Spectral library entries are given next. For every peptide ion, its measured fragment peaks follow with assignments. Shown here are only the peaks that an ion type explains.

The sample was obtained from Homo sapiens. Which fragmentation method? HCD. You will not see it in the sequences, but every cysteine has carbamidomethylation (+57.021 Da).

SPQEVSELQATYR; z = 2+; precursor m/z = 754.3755
136.08 10 imm. Y
157.10 31 a2
175.12 22 y1
185.09 17 b2
226.12 23 int(PQ)
240.10 6 int(QE-H2O)
258.11 15 int(QE)
295.14 8 b3-H2O
313.15 13 b3
338.18 6 y2
355.16 19 int(PQE)
357.18 7 int(QEV)
414.20 9 a4
439.23 11 y3
442.19 49 b4
454.23 8 int(PQEV)
510.27 22 y4
541.26 15 b5
638.32 22 y5
653.33 12 y11-H2O++
653.82 11 y11-NH3++
702.34 6 y12-NH3++
710.86 13 y12++
745.86 3 parent-NH3++
751.41 24 y6
880.46 20 y7
949.47 6 y8-H2O
967.48 100 y8
1066.55 50 y9
1195.59 32 y10
1306.61 8 y11-NH3
1323.66 16 y11
Confidence: 99%